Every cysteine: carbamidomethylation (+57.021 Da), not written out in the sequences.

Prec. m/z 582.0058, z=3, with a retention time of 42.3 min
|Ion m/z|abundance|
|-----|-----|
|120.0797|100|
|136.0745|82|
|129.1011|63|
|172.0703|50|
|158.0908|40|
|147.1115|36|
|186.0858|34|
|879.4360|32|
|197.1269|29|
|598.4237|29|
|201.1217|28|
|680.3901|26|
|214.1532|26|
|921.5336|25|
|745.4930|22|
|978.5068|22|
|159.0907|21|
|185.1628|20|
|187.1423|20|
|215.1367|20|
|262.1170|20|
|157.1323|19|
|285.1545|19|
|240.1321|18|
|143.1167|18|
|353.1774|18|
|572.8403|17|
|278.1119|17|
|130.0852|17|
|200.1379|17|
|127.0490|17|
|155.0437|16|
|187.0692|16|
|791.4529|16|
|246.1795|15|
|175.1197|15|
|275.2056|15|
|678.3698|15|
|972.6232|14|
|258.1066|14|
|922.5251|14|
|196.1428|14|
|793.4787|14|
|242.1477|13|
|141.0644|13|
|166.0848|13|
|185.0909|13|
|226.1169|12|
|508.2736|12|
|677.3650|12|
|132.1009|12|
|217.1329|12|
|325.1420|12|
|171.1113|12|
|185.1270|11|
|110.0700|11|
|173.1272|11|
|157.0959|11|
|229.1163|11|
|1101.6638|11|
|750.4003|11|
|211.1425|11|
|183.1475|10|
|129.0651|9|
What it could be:
1. GNIGVTTENIFPIIKK: very strong, 99%
Modified residues: none | Theoretical neutral mass: 1742.9931 Da | Precursor error: +1.4 ppm | Bonds covered: 8 of 15 | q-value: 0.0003 | Residues whose order the peaks leave open: G1-N2, G4-T7, N9-I10, P12-I14
Ion assignments: 120.0797 = imm F | 129.1011 = y1-H2O | 130.0852 = y1-NH3 | 147.1115 = y1 | 155.0437 = b2-NH3 | 172.0703 = b2 | 275.2056 = y2 | 285.1545 = b3 | 598.4237 = y5 | 745.4930 = y6 | 972.6232 = y8 | 1101.6638 = y9

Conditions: Sample details: organism: human gut metagenome; material: feces (ex vivo cultured gut microbiota). For digestion, trypsin was used. Instrument: Orbitrap Exploris 480, HCD.